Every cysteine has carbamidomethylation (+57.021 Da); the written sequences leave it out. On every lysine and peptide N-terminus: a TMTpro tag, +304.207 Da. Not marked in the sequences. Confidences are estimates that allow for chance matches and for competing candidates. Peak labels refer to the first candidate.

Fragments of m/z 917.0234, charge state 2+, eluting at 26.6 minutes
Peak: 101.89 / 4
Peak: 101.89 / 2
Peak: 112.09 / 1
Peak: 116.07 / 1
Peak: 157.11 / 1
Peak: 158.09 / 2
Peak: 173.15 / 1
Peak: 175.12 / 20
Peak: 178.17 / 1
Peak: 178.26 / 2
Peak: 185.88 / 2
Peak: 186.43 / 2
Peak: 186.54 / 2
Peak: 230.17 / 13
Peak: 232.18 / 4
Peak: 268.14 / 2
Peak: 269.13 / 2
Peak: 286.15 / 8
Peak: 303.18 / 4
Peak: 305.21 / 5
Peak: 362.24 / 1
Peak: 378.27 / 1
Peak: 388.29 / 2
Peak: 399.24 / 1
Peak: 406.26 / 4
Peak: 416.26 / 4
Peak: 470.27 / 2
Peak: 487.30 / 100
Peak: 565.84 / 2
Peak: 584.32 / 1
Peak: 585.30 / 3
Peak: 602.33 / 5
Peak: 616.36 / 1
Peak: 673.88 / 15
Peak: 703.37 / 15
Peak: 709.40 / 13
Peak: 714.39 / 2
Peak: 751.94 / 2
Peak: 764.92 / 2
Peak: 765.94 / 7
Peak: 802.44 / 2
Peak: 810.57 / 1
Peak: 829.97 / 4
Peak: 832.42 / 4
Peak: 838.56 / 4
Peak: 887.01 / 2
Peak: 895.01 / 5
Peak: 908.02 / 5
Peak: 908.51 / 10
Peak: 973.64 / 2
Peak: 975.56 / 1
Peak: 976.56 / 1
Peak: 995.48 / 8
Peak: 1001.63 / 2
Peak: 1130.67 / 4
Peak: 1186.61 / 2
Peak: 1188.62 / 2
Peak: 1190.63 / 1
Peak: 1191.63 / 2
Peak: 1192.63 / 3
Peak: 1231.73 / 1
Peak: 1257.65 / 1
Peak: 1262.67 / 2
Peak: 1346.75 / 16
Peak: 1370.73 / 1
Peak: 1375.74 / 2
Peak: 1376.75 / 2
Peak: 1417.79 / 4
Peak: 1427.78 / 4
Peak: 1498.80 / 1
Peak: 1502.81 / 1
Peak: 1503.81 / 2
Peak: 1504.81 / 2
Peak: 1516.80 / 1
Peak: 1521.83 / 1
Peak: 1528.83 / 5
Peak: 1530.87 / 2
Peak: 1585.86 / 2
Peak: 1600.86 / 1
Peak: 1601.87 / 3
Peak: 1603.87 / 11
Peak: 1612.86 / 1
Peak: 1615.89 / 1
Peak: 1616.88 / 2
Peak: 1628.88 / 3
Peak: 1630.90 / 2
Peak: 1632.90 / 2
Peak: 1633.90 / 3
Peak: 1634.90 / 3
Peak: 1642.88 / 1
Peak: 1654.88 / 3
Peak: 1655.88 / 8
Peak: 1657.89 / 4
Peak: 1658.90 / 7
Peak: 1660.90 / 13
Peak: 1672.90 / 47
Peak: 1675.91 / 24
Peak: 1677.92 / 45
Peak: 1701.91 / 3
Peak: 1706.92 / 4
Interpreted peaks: y1 (175.12); y2 (303.18); y3 (416.26); y4 (487.30); y5 (602.33); y6 (703.37); y7 (832.42); y8 (995.48); y9 (1427.78); y9^2+ (714.39); b1 (406.26); b2 (838.56); b3 (1001.63); b4 (1130.67); b5^2+ (616.36); b6 (1346.75); b6^2+ (673.88); b7 (1417.79); b7^2+ (709.40); b8 (1530.87); b8^2+ (765.94); b9^2+ (829.97); y1-H2O (157.11); y1-NH3 (158.09); y2-NH3 (286.15); y3-NH3 (399.24); y4-NH3 (470.27); y5-H2O (584.32); y5-NH3 (585.30); a1 (378.27); a2 (810.57); a3 (973.64); prec-H2O^2+ (908.02); prec-NH3^2+ (908.51); Imm-R-NH3 (112.09); cleaved tag (305.21)
Top hit: TKYETDAIQR - firm
Mods: only the fixed ones
Formula: C68[13C]14H135N17[15N]4O25
Theoretical neutral mass: 1832.0289 Da
Precursor mass error: +1.8 ppm
Share of listed intensity explained: 50%
Backbone bonds with an ion: 9 of 9
Neutral mass: 1832.032 Da
Stretches of unproven order: none

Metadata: The sample originates from Mus musculus. Sample conditions: material: heart. Digest: trypsin. Fragment spectra were generated by HCD and measured on Orbitrap Fusion Lumos.